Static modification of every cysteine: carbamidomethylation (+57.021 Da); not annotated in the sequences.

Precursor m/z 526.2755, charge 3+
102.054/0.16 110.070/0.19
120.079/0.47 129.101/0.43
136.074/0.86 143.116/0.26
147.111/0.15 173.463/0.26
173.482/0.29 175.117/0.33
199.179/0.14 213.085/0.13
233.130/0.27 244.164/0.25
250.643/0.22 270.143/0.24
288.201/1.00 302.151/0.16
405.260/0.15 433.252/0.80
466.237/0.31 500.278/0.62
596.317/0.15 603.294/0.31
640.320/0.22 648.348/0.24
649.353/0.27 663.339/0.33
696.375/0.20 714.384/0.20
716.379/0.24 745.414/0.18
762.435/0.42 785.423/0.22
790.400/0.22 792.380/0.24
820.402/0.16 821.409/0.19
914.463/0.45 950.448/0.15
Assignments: 288.201 y2; 136.074 Y immonium; 433.252 b3; 500.278 y4; 914.463 b8; 663.339 y5; 175.117 y1; 792.380 y6; 785.423 b7; 250.643 y4(2+); 696.375 b6-H2O; 714.384 b6; 102.054 E immonium; 405.260 a3; 950.448 y8; 213.085 internal-PD
Proposed peptide: RIYPPSAEYPDLR
Estimated probability: 0.99
Other possibilities: none
Monoisotopic mass: 1575.8045 Da
Precursor error: +0.1 ppm
Bond coverage: 8 of 12
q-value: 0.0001
Observed mass: 1575.805 Da
Order not shown by the fragments: R1-Y3, P10-D11

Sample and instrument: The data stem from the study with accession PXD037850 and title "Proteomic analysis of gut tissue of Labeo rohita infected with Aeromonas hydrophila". The sample comes from Labeo rohita. Sample details: material: intestine tissue; treatment: vehicle (PBS injection); time: 48 hours post infection. Enzyme used for proteolysis: trypsin. Acquisition details: instrument Orbitrap Fusion, fragmentation HCD.